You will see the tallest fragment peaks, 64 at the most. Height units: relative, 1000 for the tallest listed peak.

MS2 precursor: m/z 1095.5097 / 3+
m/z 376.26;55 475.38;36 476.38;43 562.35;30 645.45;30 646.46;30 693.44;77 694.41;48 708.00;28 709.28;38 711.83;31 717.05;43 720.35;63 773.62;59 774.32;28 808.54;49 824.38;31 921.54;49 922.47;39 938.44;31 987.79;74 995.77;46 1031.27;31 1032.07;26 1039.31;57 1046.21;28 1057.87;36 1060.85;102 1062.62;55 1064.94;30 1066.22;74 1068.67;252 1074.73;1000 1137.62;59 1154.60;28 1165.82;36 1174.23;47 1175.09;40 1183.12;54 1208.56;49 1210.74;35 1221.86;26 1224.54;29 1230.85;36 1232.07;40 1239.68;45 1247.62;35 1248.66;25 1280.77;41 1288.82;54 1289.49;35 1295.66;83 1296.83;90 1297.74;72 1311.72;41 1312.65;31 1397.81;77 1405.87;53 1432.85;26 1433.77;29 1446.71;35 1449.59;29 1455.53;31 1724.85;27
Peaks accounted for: y1 (376.26), y2 (475.38), y3 (562.35), y4 (693.44), y12^2+ (773.62), y5 (808.54), y6 (921.54), b17^2+ (1074.73), y8 (1137.62), y9 (1208.56), y10 (1295.66), b21^2+ (1296.83), y11 (1432.85), y11 isotope (1433.77)
Matches:
* (tmt)-M(ox)DSYTSYC(cam)NAVSDLHSASEIDMSVK(tmt) [near certain]
Modified residues: a TMT 6/10/11-plex tag on the N-terminus, oxidation on M1, carbamidomethylation on C8 and a TMT 6/10/11-plex tag on K25; Calculated monoisotopic mass: 3283.5089 Da; Protein: Sodium-dependent phosphate transporter 1 (SLC20A1, Q8WUM9); Taxon: Homo sapiens; Residues whose order the peaks leave open: M1-D13, S18-E19

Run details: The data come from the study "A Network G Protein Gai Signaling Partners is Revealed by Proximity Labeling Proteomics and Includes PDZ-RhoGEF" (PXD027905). In terms of species, the sample is from Homo sapiens. The peptides result from digestion with trypsin. Note that the data were acquired on Orbitrap Fusion with CID fragmentation. MS2 resolution: low (0.5 m/z tolerance).